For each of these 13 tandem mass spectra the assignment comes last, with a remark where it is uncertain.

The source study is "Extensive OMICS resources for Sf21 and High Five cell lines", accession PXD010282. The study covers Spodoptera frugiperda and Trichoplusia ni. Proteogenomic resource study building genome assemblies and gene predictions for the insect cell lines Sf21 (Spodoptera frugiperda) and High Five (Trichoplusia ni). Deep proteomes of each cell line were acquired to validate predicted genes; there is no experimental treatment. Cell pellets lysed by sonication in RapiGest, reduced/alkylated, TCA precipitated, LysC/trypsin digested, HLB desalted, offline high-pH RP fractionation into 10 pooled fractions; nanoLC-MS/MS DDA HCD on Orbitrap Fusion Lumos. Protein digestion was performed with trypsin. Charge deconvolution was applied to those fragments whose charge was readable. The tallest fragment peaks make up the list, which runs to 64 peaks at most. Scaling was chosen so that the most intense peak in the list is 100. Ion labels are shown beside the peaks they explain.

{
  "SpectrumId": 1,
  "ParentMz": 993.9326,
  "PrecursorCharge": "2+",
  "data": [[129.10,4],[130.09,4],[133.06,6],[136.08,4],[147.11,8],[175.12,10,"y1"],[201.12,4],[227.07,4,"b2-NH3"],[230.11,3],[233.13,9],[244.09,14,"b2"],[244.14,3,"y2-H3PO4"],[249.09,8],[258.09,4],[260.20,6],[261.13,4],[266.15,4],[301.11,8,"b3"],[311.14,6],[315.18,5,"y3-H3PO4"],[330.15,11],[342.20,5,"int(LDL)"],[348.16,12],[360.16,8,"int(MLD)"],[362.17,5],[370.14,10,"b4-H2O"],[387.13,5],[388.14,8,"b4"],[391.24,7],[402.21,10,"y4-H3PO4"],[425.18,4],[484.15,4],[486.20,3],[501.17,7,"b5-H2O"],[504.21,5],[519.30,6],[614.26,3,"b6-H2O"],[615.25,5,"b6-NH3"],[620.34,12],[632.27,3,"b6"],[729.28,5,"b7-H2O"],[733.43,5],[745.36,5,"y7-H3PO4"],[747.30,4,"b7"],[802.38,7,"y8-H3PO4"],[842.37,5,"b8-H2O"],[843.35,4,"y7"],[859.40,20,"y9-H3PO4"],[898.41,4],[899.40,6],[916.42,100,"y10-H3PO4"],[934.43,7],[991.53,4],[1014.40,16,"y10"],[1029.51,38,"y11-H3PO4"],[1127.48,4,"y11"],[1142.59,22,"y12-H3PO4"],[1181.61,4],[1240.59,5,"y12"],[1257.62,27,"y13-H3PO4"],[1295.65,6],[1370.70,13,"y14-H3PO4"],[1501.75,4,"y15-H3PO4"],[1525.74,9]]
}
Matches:
1. DQGSMLDLIGGGSQQSAS[Phospho]R (prob. 0.95)

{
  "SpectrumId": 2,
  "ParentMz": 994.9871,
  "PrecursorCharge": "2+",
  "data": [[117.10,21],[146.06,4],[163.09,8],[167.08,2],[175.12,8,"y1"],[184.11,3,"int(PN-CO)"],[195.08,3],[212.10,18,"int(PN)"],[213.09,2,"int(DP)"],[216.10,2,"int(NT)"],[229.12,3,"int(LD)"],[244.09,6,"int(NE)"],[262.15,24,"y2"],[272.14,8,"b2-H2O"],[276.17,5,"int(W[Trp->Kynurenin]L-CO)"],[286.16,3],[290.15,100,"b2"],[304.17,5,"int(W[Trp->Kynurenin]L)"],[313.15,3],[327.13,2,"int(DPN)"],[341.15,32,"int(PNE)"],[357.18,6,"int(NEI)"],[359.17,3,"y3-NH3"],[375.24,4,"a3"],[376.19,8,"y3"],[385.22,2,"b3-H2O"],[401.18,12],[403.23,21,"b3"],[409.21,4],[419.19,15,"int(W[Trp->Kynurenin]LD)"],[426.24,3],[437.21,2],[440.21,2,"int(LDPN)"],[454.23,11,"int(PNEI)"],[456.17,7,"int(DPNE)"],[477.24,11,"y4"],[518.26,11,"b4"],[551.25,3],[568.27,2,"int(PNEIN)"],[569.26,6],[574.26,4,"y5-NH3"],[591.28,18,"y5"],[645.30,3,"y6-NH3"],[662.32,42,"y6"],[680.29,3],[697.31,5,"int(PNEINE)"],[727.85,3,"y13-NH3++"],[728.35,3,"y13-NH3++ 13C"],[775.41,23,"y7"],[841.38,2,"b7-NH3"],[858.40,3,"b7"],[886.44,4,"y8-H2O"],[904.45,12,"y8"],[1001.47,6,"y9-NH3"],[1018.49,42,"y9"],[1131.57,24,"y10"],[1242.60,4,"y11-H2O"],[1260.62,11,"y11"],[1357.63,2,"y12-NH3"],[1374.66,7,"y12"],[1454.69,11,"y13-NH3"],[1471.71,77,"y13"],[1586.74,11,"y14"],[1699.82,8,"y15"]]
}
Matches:
1. VW[Trp->Kynurenin]LDPNEINEIANTNSR (prob. 0.90)

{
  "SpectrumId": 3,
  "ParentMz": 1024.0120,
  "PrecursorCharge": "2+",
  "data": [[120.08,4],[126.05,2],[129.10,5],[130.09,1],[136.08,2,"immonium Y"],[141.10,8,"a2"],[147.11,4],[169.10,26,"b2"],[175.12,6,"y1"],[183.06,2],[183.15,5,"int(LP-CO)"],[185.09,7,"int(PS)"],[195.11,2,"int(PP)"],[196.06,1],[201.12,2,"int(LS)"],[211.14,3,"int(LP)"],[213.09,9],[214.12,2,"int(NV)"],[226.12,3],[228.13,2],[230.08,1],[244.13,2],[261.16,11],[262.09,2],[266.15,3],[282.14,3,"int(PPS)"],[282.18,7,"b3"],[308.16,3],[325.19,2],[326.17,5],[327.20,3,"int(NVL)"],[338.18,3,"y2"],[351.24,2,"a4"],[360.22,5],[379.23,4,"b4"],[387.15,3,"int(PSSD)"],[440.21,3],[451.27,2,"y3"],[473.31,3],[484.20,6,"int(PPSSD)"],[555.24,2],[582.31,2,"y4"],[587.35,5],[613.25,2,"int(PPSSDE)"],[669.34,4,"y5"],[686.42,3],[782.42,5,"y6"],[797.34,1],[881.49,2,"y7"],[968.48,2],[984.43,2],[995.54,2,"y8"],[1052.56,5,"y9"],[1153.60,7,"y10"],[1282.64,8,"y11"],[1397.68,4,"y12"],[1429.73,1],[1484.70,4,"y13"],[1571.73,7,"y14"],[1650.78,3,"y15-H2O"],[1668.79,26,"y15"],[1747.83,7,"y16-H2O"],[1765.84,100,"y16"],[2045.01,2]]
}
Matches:
1. PALPPSSDETGNVLSMIYR (prob. 0.99)

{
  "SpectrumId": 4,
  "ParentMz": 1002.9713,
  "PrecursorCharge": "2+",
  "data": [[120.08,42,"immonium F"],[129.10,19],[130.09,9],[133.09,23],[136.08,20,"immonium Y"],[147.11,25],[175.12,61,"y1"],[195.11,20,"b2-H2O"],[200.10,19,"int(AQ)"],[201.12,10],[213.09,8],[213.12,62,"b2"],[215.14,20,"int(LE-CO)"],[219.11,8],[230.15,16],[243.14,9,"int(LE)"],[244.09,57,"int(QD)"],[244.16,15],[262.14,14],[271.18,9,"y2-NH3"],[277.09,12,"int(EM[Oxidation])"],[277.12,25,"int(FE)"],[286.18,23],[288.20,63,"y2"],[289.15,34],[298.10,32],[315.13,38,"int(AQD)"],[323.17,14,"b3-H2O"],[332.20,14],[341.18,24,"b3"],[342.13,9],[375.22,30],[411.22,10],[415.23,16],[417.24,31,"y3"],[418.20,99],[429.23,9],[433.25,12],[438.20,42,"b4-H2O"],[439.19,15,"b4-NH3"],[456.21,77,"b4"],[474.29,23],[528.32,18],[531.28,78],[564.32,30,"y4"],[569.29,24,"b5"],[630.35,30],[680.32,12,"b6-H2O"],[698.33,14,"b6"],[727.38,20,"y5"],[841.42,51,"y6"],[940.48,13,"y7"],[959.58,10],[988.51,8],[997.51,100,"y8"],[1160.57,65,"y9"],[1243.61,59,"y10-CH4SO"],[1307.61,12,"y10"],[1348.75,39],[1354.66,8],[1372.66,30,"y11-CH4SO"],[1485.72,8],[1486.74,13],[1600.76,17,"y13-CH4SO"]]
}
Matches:
1. [Formyl]-IAQDLEM[Oxidation]YGVNYFEIR (prob. 0.80)
2. anything else (prob. 0.20)

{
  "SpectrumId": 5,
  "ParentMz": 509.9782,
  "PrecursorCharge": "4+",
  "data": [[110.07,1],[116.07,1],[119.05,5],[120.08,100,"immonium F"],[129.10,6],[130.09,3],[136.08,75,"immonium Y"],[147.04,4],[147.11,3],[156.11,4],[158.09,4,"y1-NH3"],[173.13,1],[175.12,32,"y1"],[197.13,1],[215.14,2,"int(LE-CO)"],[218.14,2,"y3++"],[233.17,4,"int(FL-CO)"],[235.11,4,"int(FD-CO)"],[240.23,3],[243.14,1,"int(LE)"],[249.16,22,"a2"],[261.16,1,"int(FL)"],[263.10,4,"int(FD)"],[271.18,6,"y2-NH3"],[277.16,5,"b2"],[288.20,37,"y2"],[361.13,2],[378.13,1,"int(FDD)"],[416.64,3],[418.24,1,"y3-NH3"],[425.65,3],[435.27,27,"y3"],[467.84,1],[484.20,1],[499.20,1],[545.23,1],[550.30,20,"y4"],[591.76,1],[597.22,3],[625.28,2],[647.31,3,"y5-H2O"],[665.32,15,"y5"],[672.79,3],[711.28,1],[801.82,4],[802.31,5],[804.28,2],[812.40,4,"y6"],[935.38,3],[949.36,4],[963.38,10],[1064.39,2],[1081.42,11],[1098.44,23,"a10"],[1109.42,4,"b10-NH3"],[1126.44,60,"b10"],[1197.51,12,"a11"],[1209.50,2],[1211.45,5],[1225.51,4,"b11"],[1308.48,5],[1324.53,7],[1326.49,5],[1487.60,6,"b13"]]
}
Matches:
1. YLEDQVGGPEVFDDFLR plus a calcium ion in place of two protons (+37.947 Da), site not determined (prob. 0.90)

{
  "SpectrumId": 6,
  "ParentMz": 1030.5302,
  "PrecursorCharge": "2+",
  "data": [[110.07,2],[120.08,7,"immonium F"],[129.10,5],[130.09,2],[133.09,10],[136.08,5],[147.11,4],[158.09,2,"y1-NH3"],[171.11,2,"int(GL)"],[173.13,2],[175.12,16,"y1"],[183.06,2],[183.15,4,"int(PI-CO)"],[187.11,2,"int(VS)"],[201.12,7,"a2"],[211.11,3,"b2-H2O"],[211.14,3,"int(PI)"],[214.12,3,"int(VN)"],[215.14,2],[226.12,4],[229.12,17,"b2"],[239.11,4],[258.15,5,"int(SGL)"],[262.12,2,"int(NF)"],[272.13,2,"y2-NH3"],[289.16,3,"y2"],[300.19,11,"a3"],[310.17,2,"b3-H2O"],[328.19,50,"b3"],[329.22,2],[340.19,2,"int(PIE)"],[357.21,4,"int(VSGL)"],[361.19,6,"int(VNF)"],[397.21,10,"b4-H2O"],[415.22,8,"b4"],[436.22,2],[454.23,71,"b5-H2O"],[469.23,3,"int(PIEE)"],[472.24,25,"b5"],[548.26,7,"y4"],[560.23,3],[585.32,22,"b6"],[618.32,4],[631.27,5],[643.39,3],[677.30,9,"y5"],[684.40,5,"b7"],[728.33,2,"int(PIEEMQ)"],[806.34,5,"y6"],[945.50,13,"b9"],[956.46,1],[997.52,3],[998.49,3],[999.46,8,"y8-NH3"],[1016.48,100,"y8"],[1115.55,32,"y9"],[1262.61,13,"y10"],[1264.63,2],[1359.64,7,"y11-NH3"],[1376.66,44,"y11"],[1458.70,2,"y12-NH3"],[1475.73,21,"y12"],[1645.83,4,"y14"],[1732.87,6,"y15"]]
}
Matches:
1. [Formyl]-TVVSGLVNFVPIEEMQNR (prob. 0.90)

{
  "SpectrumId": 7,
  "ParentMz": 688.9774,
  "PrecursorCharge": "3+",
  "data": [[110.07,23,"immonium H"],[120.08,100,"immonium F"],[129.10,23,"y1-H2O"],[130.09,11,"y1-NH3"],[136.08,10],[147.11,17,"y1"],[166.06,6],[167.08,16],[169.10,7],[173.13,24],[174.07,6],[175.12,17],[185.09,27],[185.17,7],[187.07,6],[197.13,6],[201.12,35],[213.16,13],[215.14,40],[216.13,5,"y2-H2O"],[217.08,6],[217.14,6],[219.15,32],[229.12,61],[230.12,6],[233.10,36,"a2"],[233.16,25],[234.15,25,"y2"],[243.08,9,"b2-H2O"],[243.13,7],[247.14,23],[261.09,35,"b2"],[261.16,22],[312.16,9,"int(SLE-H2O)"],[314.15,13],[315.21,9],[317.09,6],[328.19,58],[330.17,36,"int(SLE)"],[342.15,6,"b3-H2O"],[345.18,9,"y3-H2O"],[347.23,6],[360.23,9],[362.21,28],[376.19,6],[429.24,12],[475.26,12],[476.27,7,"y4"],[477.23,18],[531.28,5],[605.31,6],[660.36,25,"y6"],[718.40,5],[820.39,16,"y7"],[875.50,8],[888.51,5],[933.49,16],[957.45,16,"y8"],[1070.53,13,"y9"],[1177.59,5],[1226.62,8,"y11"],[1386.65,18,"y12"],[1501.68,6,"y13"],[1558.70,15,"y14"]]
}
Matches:
1. EMVFGN[Deamidated]C[Carbamidomethyl]GVLHC[Carbamidomethyl]PSLESK (prob. 0.98)

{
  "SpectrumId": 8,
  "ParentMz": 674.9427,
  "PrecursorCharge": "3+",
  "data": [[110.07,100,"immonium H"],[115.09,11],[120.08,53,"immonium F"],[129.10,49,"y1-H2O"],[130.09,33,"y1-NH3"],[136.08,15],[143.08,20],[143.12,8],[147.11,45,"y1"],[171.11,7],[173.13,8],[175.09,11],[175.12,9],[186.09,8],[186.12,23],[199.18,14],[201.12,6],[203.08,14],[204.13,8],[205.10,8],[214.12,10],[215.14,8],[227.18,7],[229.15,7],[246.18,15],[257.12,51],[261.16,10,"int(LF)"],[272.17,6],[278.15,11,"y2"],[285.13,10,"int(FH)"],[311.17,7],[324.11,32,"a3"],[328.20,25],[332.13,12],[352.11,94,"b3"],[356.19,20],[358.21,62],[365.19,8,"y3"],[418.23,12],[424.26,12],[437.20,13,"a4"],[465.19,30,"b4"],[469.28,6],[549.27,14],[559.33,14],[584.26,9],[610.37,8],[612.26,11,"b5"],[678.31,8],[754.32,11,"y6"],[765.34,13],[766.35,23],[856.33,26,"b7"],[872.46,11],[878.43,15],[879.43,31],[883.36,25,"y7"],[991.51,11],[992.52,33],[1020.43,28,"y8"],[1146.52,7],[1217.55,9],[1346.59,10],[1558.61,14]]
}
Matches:
1. C[Pyro-carbamidomethyl]AHLFEDFHEC[Carbamidomethyl]QTSMK (prob. 0.70)
2. anything else (prob. 0.30)

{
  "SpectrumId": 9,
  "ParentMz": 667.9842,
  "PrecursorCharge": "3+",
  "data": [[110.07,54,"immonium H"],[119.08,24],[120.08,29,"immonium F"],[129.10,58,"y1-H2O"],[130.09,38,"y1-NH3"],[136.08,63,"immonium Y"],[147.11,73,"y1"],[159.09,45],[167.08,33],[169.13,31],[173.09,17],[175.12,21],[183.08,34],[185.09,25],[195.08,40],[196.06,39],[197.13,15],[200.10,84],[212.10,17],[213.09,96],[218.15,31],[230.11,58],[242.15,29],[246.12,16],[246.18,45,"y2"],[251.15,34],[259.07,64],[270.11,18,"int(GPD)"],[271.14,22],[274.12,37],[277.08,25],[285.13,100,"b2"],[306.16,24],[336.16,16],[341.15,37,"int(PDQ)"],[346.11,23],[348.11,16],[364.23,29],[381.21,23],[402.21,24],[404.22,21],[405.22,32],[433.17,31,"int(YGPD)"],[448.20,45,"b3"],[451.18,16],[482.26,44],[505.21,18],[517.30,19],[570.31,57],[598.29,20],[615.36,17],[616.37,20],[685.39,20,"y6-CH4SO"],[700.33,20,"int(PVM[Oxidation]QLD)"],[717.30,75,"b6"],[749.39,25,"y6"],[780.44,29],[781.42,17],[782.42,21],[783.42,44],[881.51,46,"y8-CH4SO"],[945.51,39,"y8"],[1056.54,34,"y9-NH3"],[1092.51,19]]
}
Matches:
1. FHYGPDPDQPVM[Oxidation]QLDVK (prob. 0.99)

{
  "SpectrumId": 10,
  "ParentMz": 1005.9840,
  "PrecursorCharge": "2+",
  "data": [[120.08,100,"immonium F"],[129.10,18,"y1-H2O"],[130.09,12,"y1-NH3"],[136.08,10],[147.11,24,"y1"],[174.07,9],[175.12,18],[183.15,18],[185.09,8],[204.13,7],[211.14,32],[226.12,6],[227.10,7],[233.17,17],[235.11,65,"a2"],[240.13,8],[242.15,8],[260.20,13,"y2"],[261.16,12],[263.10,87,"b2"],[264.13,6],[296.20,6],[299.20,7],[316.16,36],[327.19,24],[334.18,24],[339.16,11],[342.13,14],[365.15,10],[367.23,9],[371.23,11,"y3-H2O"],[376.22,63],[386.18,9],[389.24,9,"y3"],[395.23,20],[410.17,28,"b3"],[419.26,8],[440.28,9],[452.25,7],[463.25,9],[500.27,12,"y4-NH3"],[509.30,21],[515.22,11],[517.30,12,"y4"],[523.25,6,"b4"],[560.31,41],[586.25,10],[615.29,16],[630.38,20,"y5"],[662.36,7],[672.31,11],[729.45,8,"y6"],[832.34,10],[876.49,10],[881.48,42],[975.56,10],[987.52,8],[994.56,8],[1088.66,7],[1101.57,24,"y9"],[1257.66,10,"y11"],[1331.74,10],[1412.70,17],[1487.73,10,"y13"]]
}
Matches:
1. DFFLDDGVDEQVLQELK as its M+1 isotope (prob. 0.90)

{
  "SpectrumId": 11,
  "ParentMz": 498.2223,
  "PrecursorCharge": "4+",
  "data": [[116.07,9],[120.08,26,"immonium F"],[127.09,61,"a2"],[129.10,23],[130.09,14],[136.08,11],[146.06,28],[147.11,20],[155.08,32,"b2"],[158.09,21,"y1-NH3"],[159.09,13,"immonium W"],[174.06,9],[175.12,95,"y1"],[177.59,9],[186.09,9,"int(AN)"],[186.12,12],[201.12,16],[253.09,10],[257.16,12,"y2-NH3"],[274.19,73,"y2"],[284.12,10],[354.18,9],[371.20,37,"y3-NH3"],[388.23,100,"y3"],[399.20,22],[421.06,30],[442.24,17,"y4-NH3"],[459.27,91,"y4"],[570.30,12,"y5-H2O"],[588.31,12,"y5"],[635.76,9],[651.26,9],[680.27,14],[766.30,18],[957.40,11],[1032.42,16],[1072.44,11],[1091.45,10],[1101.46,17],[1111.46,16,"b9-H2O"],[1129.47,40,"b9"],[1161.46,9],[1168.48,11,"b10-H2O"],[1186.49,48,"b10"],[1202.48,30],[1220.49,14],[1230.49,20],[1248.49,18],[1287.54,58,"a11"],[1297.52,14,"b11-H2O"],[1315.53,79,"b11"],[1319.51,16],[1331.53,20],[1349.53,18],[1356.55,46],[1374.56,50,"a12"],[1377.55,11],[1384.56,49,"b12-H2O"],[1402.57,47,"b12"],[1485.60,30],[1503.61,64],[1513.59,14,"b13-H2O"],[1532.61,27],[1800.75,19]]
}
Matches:
1. GPELLTM[Oxidation]WFGESEANVR with a calcium ion in place of two protons (+37.947 Da) (unlocalised) (prob. 0.80)
2. GPELLTMW[Oxidation]FGESEANVR with a calcium ion in place of two protons (+37.947 Da) (unlocalised) (prob. 0.05)
The fragments leave the site open.

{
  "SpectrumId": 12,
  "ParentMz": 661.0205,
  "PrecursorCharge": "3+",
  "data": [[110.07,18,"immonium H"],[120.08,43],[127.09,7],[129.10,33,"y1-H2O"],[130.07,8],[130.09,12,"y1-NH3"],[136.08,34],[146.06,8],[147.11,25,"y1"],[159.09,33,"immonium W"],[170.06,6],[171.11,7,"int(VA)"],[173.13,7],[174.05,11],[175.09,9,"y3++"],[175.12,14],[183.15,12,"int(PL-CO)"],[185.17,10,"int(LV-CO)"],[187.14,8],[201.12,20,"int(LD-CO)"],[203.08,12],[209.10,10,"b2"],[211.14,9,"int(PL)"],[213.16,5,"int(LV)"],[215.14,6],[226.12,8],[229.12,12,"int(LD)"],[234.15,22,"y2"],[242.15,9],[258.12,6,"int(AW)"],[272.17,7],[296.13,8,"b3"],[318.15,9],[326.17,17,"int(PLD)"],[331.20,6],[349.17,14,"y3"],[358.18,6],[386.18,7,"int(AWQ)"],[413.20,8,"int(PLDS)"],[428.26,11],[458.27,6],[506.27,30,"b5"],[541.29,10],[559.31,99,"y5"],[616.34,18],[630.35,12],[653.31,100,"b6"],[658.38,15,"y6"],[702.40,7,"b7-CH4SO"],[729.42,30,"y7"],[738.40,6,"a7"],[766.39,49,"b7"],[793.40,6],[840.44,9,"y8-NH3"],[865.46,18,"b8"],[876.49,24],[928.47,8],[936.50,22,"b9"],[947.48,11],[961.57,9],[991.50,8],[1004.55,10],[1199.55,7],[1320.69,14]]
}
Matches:
1. HASPLM[Oxidation]LVAWQAVPLDSK as its M+2 isotope (prob. 0.99)

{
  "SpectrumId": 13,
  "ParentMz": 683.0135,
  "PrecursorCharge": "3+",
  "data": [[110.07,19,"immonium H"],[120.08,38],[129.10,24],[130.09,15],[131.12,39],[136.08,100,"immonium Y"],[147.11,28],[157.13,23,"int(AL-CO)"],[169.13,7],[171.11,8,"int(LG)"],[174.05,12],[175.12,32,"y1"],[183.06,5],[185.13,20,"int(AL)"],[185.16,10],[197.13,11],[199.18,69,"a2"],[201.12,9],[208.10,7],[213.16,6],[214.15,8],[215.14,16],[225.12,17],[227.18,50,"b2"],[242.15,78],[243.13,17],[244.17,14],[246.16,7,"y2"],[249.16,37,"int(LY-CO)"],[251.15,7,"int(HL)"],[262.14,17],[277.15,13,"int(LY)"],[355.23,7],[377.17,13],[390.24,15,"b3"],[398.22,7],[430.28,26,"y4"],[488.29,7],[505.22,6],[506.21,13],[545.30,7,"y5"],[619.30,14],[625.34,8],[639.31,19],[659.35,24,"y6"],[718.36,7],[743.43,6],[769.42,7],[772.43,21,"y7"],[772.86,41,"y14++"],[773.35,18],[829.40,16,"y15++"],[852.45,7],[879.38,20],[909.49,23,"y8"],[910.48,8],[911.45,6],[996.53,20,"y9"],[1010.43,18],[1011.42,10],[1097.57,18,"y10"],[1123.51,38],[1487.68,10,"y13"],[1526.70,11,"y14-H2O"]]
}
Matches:
1. LLYLGGW[Dioxidation]DTSHLNDALAR (prob. 0.85)
2. anything else (prob. 0.15)